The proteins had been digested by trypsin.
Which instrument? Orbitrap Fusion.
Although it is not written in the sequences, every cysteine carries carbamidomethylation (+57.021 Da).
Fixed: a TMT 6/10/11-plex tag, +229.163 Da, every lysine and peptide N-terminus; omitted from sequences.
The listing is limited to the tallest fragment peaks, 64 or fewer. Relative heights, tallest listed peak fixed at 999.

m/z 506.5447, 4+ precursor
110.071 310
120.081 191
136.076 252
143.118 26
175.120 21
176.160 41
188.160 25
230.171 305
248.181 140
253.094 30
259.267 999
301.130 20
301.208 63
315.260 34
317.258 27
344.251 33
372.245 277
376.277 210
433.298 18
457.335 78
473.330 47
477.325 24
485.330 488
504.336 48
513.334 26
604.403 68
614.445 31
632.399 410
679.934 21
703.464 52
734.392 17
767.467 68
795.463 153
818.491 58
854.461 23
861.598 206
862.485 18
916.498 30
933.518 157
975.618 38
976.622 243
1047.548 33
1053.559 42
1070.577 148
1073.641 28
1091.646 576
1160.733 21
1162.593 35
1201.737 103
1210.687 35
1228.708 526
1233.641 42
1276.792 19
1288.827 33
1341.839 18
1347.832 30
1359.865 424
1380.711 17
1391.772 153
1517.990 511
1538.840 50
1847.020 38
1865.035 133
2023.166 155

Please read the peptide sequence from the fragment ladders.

Charge 4+ and m/z 506.5447 put the neutral mass of the precursor at 2022.150 Da.

From the C-terminus, the y series, with water plus one proton (19.018) as its origin:
y1 376.277: +357.259 = K(+229.16)
y2 504.336: +128.059 = Q
y3 861.598: +357.262 = K(+229.16)
y4 976.622: +115.024 = D
y5 1091.646: +115.024 = a mass that would fit D
y6 1228.708: +137.062 = H
y7 1391.772: +163.064 = Y
y8 1538.840: +147.068 = F
Intact peptide (MH+) less the final y ion: 484.32 = a gap, perhaps R + V, after taking off the terminal +229.16

Reading from the N-terminal end, the b series starts at a proton (1.007):
b1 301.208: +300.201 = A with the terminal +229.16
b2 372.245: +71.037 = A
b3 485.330: +113.085 = L/I
b4 632.399: +147.069 = F
b5 795.463: +163.064 = Y
b7 1047.548: +252.085 = a gap, perhaps D + H

From these steps alone: AALFYH<115.024>DKQK. Read L as L or I.

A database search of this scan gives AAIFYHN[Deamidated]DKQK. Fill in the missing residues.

The gap of 115.024 is N[Deamidated], calculated 115.027.
Its calculated mass is 2022.151 Da, and the precursor gives 2022.150.

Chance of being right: 0.99
Fragment ions: 376.277 is y1, 504.336 is y2, 861.598 is y3, 976.622 is y4, 1091.646 is y5, 1228.708 is y6, 1391.772 is y7, 1538.840 is y8, 301.208 is b1, 372.245 is b2, 485.330 is b3, 632.399 is b4, 795.463 is b5, 1047.548 is b7, 1073.641 is y5-H2O, 1210.687 is y6-H2O, 344.251 is a2, 457.335 is a3, 604.403 is a4, 767.467 is a5, 2023.166 is parent, 253.094 is internal-HN[Deamidated], 301.130 is internal-YH, 110.071 is immonium H, 120.081 is immonium F, 136.076 is immonium Y, 230.171 is tag ion